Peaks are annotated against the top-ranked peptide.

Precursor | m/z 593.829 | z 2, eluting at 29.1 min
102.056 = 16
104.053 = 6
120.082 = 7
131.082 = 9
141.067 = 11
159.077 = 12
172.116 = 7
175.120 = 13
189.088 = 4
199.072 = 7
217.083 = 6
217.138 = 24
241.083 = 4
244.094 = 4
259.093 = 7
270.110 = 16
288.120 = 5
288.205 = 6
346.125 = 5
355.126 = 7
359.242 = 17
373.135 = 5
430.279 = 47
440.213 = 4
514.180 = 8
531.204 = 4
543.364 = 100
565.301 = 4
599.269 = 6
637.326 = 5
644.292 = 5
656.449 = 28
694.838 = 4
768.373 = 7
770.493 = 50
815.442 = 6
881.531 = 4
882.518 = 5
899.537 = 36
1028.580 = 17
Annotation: y(1) +R = 175.120, y(2) +L = 288.205, y(3) +A = 359.242, y(4) +A = 430.279, y(5) +L = 543.364, y(6) +I = 656.449, y(7) +N = 770.493, y(8) +E = 899.537, y(9) +E = 1028.580, b(2) +AS = 159.077, b(3) +E = 288.120, b(5) +EN = 531.204, b(6) +I = 644.292, y(8)-H2O = 881.531, b(2)-H2O = 141.067, b(3)-H2O = 270.110, b(5)-NH3 = 514.180, a(2) = 131.082, int(SE-CO) = 189.088, int(SE-H2O) = 199.072, int(SE) = 217.083, int(EE-H2O) = 241.083, int(EN) = 244.094, int(EE) = 259.093, int(SEE) = 346.125, int(EEN-H2O) = 355.126, int(EEN) = 373.135, immonium E = 102.056
Assignment: ASEENILAALR
Assignment confidence: 99%
Other candidates: none in contention
Monoisotopic mass: 1185.6354 Da | Share of listed intensity explained: 84% | Protein match: Glutamate--tRNA ligase (gltX, A0A8S0W6P9) | Protein positions: 52-62

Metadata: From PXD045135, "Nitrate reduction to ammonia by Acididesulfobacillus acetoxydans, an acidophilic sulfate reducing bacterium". Sample from Acididesulfobacillus acetoxydans. Sample details: strain: DSM 29876; material: cells; medium: anoxic basal medium with glycerol and yeast extract; time: mid-exponential phase; treatment: nitrate as electron acceptor (20 mM nitrate). The protein sample was treated with trypsin for digestion. The mass spectrometer used was Orbitrap Exploris 480, with HCD as the fragmentation method.